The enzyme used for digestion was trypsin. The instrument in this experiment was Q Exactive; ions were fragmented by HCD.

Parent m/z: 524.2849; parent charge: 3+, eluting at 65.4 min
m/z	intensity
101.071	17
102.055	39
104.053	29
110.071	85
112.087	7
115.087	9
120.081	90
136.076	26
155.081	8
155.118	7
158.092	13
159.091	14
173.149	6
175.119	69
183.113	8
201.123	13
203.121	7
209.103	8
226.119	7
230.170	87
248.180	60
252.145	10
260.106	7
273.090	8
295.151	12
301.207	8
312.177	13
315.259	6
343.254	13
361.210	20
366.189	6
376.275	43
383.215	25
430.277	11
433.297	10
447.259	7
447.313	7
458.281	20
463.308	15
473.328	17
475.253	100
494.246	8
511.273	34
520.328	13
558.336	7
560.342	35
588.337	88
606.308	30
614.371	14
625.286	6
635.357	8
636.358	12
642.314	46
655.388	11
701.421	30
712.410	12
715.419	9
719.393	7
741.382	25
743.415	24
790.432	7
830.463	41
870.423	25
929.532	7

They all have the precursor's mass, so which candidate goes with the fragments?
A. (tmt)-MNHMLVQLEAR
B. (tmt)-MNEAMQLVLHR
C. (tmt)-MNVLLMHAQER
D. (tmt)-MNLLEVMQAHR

The answer is D.

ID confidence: very strong
Peak identities: 175.119: y1, 312.177: y2, 383.215: y3, 511.273: y4, 642.314: y5, 741.382: y6, 870.423: y7, 361.210: b1, 475.253: b2, 588.337: b3, 701.421: b4, 830.463: b5, 929.532: b6, 158.092: y1-NH3, 295.151: y2-NH3, 366.189: y3-NH3, 494.246: y4-NH3, 625.286: y5-NH3, 447.259: a2, 560.342: a3, 209.103: int. AH, 260.106: int. MQ, 101.071: Q immonium, 102.055: E immonium, 104.053: M immonium, 110.071: H immonium, 112.087: R-NH3 immonium, 230.170: cleaved tag